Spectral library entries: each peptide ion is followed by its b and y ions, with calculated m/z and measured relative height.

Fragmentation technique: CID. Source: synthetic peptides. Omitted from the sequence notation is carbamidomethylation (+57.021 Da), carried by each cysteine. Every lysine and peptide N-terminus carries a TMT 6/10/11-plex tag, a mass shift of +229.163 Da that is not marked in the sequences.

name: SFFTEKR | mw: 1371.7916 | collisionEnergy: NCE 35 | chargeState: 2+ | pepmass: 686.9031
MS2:
317.2022 : 12 [b1]
455.2714 : 3 [y5^2]
464.2707 : 12 [b2]
528.8056 : 8 [y6^2]
532.3768 : 100 [y2]
599.8472 : 44 [b6^2]
611.3391 : 17 [b3]
661.4194 : 6 [y3]
712.3867 : 11 [b4]
762.4671 : 9 [y4]
841.4293 : 77 [b5]
909.5355 : 14 [y5]
1056.6040 : 16 [y6]
1198.6873 : 23 [b6]

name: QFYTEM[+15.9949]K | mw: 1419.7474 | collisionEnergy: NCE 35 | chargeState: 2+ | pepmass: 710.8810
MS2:
358.2288 : 99 [b1]
376.2757 : 30 [y1]
377.2043 : 6 [y4^2]
458.7360 : 3 [y5^2]
505.2972 : 74 [b2]
523.3112 : 48 [y2]
532.2702 : 2 [y6^2]
652.3537 : 12 [y3]
668.3605 : 63 [b3]
753.4014 : 42 [y4]
769.4082 : 33 [b4]
898.4508 : 100 [b5]
916.4647 : 57 [y5]
1045.4862 : 20 [b6]
1063.5332 : 96 [y6]

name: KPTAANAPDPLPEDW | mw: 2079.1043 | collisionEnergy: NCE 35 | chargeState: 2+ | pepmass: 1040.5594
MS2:
320.1241 : 2 [y2]
546.2195 : 58 [y4]
556.8450 : 20 [b7^2]
587.4281 : 30 [b1]
605.3714 : 2 [b8^2]
659.3035 : 3 [y5]
662.8849 : 61 [b9^2]
711.4113 : 7 [b10^2]
756.3563 : 36 [y6]
767.9533 : 39 [b11^2]
785.5286 : 3 [b3]
816.4797 : 2 [b12^2]
856.5657 : 8 [b4]
871.3832 : 2 [y7]
881.0010 : 7 [b13^2]
927.6028 : 12 [b5]
938.5145 : 44 [b14^2]
968.4360 : 24 [y8]
1041.6458 : 13 [b6]
1112.6829 : 65 [b7]
1153.5160 : 2 [y10]
1209.7356 : 2 [b8]
1224.5531 : 1 [y11]
1324.7626 : 100 [b9]
1493.6907 : 7 [y14]
1534.8993 : 50 [b11]

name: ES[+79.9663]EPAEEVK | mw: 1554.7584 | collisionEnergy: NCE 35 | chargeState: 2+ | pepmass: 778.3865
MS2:
359.2128 : 16 [b1]
367.2183 : 1 [y4^2]
376.2757 : 30 [y1]
402.7369 : 1 [y5^2]
475.3441 : 19 [y2]
515.7845 : 1 [y7^2]
526.2112 : 9 [b2]
599.2837 : 2 [y8^2]
604.3867 : 19 [y3]
655.2538 : 17 [b3]
733.4293 : 13 [y4]
752.3065 : 5 [b4]
804.4664 : 3 [y5]
823.3436 : 3 [b5]
901.5192 : 100 [y6]
952.3862 : 8 [b6]
1030.5618 : 39 [y7]
1081.4288 : 12 [b7]
1180.4972 : 14 [b8]
1197.5602 : 5 [y8]

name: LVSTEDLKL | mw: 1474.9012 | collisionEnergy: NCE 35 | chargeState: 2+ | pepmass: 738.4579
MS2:
343.2543 : 30 [b1]
442.3227 : 27 [b2]
489.3598 : 17 [y2]
529.3547 : 10 [b3]
602.4438 : 94 [y3]
630.4024 : 6 [b4]
672.9106 : 62 [b8^2]
717.4708 : 18 [y4]
759.4450 : 14 [b5]
846.5134 : 11 [y5]
874.4719 : 100 [b6]
947.5611 : 15 [y6]
987.5560 : 12 [b7]
1034.5931 : 52 [y7]
1133.6615 : 44 [y8]

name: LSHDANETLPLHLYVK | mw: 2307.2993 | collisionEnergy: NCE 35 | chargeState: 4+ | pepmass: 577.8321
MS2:
284.1762 : 7 [b3^2]
319.7074 : 1 [y3^2]
334.5497 : 2 [y6^3]
341.6897 : 52 [b4^2]
343.2543 : 2 [b1]
366.9006 : 1 [y7^3]
376.2757 : 37 [y1]
377.2083 : 43 [b5^2]
430.2863 : 6 [b2]
434.2297 : 31 [b6^2]
444.7789 : 19 [y5^2]
475.3441 : 50 [y2]
498.7510 : 49 [b7^2]
501.3209 : 5 [y6^2]
519.9456 : 100 [b12^3]
542.9854 : 2 [y12^3]
549.8473 : 71 [y7^2]
557.6403 : 67 [b13^3]
567.3452 : 9 [b3]
606.3893 : 33 [y8^2]
611.9948 : 23 [b14^3]
627.0140 : 19 [y14^3]
638.4075 : 68 [y3]
645.0175 : 15 [b15^3]
654.3433 : 8 [b10^2]
656.9131 : 68 [y9^2]
682.3721 : 11 [b4]
710.8853 : 20 [b11^2]
721.4344 : 28 [y10^2]
751.4915 : 67 [y4]
753.4092 : 100 [b5]
778.4559 : 59 [y11^2]
779.4148 : 26 [b12^2]
813.9745 : 17 [y12^2]
835.9568 : 3 [b13^2]
867.4522 : 1 [b6]
871.4879 : 5 [y13^2]
888.5505 : 4 [y5]
917.4885 : 2 [b14^2]
967.0227 : 2 [b15^2]
996.4948 : 4 [b7]
1098.6873 : 3 [y7]
1210.6266 : 2 [b9]

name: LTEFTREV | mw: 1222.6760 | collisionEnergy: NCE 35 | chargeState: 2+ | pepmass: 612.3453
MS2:
247.1288 : 2 [y2]
326.1767 : 1 [y5^2]
343.2543 : 30 [b1]
403.2299 : 6 [y3]
441.2218 : 3 [y7^2]
444.3019 : 15 [b2]
489.2845 : 100 [b6^2]
504.2776 : 9 [y4]
553.8058 : 62 [b7^2]
573.3445 : 80 [b3]
651.3461 : 57 [y5]
720.4130 : 45 [b4]
780.3887 : 15 [y6]
821.4606 : 29 [b5]
881.4363 : 73 [y7]
977.5618 : 2 [b6]